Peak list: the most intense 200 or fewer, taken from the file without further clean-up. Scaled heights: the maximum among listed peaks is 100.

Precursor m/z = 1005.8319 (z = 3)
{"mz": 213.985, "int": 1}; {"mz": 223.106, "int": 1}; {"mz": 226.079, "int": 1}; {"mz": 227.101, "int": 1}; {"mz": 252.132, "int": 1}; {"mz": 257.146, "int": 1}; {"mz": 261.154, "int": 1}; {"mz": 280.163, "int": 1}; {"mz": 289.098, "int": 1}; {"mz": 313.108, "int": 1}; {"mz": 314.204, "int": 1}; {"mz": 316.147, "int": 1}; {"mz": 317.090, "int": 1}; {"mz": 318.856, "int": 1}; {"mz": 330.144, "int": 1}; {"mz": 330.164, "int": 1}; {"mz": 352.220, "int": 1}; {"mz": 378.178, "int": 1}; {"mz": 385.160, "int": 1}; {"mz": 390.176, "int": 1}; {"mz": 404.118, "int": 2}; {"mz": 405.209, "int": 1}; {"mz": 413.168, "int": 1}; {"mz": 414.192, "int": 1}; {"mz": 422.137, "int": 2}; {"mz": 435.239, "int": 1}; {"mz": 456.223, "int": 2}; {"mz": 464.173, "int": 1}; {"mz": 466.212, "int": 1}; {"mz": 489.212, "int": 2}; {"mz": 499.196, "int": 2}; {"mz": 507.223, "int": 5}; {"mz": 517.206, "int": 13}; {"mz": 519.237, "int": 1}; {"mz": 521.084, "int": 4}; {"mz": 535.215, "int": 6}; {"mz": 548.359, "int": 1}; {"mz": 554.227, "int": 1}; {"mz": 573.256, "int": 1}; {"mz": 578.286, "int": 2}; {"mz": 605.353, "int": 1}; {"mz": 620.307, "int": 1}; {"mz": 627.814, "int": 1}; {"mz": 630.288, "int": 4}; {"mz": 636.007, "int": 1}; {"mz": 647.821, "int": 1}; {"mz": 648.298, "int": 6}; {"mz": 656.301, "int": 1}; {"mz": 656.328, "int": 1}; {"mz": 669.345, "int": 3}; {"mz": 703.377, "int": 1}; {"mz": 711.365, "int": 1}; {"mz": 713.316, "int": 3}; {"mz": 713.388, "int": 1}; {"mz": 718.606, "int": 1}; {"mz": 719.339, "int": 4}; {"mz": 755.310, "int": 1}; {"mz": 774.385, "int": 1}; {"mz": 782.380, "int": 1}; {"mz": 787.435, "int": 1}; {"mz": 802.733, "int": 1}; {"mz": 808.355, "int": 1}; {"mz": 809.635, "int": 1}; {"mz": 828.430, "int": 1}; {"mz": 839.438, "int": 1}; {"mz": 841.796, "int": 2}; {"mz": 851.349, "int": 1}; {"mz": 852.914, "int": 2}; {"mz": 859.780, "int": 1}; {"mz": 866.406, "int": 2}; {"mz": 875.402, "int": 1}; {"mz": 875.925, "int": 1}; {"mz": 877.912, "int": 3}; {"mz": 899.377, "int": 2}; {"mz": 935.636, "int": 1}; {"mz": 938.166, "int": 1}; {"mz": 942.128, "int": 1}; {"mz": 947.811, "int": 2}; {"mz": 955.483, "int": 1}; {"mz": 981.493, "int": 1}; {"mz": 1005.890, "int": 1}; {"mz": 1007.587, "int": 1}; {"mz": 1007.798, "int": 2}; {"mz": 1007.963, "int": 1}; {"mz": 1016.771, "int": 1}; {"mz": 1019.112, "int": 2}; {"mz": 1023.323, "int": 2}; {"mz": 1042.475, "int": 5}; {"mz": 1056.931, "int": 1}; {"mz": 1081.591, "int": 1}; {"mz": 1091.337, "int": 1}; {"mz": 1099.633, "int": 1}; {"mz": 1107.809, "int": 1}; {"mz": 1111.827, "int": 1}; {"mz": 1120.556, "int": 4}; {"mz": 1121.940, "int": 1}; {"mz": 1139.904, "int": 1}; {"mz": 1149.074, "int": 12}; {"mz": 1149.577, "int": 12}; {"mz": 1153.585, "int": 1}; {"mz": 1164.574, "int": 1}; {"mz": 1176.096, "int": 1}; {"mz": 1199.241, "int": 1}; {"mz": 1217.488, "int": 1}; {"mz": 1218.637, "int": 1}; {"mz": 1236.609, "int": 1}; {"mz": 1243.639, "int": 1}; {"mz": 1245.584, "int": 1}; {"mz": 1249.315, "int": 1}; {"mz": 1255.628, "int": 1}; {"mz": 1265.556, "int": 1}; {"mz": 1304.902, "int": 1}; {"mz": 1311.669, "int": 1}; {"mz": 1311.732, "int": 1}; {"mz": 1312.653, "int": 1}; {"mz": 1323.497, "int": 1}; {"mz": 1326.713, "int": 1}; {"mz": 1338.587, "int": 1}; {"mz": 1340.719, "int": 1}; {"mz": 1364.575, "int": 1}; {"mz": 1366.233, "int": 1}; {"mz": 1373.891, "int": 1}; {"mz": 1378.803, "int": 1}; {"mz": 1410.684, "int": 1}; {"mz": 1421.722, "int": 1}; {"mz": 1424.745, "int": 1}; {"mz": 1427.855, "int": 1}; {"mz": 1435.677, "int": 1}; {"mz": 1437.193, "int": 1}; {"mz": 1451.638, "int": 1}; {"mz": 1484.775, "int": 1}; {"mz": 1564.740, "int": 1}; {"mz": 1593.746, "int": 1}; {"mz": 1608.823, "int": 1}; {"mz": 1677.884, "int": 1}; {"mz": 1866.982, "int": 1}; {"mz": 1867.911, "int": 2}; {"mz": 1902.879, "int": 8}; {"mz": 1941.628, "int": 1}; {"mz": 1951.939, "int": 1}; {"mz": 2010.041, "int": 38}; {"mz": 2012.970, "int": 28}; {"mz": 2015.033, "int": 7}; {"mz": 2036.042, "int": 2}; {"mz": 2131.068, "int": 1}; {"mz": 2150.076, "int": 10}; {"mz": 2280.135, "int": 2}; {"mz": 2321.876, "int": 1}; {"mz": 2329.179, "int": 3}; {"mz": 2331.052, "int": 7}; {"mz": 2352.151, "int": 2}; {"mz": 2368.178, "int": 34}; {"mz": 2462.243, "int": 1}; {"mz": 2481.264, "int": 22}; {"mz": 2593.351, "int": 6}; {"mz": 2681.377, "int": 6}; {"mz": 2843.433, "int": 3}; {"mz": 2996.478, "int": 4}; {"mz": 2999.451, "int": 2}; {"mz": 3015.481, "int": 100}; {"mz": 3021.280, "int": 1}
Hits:
1. SSC(+57.02)SLIAFNSDRPGVLGVISLEGHEENK - 99%
Elemental formula: C128H207N37O45S | Calculated monoisotopic mass: 3014.4767 Da | Precursor error: -1.0 ppm | Matched intensity: 54% | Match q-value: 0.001 | Residues the ladder does not order: S10-R12, G14-V15, S20-E22, N27-K28
Annotation: 3015.481 [p] | 2368.178 [y22] | 2481.264 [y23] | 517.206 [b5-H2O] | 1149.074 [y21²⁺] | 1149.577 [y21²⁺ isotope] | 2150.076 [y20] | 648.298 [b6] | 2681.377 [y25] | 535.215 [b5] | 1042.475 [y9] | 507.223 [a5] | 719.339 [b7] | 630.288 [b6-H2O] | 713.316 [y6] | 866.406 [b8] | 404.118 [b4-H2O] | 947.811 [y26³⁺] | 578.286 [y10²⁺] | 852.914 [b16²⁺] | 2036.042 [y19] | 422.137 [b4] | 2280.135 [y21-NH3] | 647.821 [y12-NH3²⁺] | 519.237 [y4] | 656.301 [y5] | 620.307 [a6] | 317.090 [b3-H2O] | 656.328 [y12²⁺] | 627.814 [y11²⁺] | 1176.096 [y22-NH3²⁺] | 839.438 [y16²⁺] | 464.173 [int(FNSD)] | 330.164 [int(SLE)] | 413.168 [y7-NH3²⁺] | 1236.609 [y11-H2O] | 314.204 [int(SLI)] | 1435.677 [b13] | 1338.587 [b12] | 1424.745 [y13] | 261.154 [y2] | 1677.884 [y16]

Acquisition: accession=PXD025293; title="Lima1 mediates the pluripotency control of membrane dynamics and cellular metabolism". Source organism: Mus musculus. Conditions of this sample: treatment: proximity-dependent biotinylation of Lima1 interactors; extract: anti-biotin antibody enrichment of biotinylated peptides. Cleavage enzyme: trypsin. The experiment used timsTOF Pro as its mass spectrometer. These are deconvoluted peaks, so an ion of higher charge, the precursor included, can appear at its 1+ m/z.